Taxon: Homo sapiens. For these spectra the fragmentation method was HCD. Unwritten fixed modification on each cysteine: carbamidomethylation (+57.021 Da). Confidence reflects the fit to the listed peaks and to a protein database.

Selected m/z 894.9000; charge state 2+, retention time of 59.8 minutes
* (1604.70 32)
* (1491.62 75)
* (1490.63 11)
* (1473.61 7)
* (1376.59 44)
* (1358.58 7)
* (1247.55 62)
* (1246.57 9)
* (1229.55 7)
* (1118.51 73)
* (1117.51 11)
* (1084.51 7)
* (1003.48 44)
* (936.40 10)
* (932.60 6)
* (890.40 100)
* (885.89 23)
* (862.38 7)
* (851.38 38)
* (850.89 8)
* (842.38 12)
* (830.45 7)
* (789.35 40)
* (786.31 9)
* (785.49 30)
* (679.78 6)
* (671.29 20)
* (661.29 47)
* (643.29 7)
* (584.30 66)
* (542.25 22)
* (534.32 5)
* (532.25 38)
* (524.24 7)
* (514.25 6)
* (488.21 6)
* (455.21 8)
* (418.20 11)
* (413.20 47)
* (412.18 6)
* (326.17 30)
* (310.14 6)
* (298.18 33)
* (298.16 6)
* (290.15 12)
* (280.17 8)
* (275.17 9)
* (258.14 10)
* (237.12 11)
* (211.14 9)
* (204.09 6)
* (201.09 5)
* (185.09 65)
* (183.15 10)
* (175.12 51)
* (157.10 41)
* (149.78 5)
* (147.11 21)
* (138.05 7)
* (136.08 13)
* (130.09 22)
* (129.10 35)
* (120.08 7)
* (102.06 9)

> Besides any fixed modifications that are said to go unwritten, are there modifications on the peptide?
Yes, it is modified: deamidation on N7.

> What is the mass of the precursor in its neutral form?
1787.785 Da, where the mass equals 2 times (m/z − 1.00728).

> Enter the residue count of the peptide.
The peptide is 15 residues long.

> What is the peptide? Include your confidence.
SPLDEEN(deam)LTQENQDR
Probability: 99%

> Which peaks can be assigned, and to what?
mz,ion
890.40,y7
1491.62,y12
1118.51,y9
185.09,b2
1247.55,y10
175.12,y1
413.20,b4
661.29,y5
1003.48,y8
1376.59,y11
157.10,a2
789.35,y6
532.25,y4
851.38,y14 2+
298.18,b3
1604.70,y13
326.17,PLD internal
885.89,precursor-H2O 2+
542.25,b5
671.29,b6
842.38,y14-H2O 2+
290.15,y2
418.20,y3
183.15,PL-CO internal
786.31,b7
211.14,PL internal
102.06,E immonium
280.17,b3-H2O
455.21,PLDE internal
1473.61,y12-H2O
1229.55,y10-H2O
1358.58,y11-H2O
643.29,a6
524.24,b5-H2O
514.25,a5